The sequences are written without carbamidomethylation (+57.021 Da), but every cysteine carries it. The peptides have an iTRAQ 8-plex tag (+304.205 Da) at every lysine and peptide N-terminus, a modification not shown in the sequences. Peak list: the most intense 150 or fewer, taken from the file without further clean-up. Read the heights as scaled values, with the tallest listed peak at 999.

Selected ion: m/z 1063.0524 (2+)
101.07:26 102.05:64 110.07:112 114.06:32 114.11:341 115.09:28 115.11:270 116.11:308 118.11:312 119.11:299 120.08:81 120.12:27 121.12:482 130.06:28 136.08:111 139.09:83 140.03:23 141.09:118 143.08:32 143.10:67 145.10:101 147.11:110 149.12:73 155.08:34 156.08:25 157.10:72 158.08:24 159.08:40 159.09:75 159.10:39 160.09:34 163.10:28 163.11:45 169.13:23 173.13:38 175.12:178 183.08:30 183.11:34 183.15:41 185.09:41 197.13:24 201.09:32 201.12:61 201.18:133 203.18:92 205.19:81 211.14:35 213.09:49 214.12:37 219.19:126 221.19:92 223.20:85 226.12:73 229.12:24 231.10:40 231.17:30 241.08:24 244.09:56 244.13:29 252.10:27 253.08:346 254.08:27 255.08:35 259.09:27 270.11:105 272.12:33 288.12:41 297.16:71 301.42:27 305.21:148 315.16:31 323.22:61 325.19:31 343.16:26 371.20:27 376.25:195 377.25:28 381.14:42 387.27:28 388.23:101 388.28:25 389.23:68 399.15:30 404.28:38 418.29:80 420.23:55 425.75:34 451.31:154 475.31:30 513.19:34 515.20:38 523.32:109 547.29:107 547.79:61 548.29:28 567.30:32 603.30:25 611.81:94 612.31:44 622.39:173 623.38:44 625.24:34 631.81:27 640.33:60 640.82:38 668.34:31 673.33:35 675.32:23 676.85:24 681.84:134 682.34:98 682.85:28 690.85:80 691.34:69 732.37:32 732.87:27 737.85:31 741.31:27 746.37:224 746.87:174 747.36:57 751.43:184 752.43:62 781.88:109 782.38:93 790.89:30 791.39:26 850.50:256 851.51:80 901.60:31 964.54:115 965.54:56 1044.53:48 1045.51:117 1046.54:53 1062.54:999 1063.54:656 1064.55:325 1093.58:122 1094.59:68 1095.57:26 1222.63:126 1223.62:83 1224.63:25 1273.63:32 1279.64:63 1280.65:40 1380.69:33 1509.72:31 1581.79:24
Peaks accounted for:
y2 +VL	231.17
b1 +A	376.25
b2 +F	523.32
b3 +V	622.39
b4 +E	751.43
b5 +V	850.50
b6 +N	964.54
b7 +E	1093.58
b8 +E	1222.63
b9 +G	1279.64
b10 +T	1380.69
b11 +E	1509.72
immonium E	102.05
tag reporter	114.11
tag reporter	115.11
tag reporter	116.11
tag reporter	118.11
tag reporter	119.11
tag reporter	120.12
tag reporter	121.12
b3 iso1	623.38
b4 iso1	752.43
b6 iso1	965.54
b7 iso1	1094.59
b8 iso1	1223.62
b8 iso2	1224.63
b9 iso1	1280.65
Assignment: AFVEVNEEGTEAAAATVL 0.99
Modified residues: only the fixed ones
Formula: C86[13C]7H149N22[15N]O33
Precursor mass error: +0.4 ppm
Intensity explained: 30%
Backbone bonds with an ion: 12 of 17
Neutral mass: 2124.090 Da
Termini: one end was not made by the enzyme
Residues the ladder does not order: A12-T16, V17-L18

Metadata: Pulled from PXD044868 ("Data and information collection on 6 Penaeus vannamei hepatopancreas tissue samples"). organism=Penaeus vannamei. The sample: material: hepatopancreas; treatment: white spot syndrome virus infection; time: 12 h post infection. The digest was prepared with trypsin. The instrument was Q Exactive HF.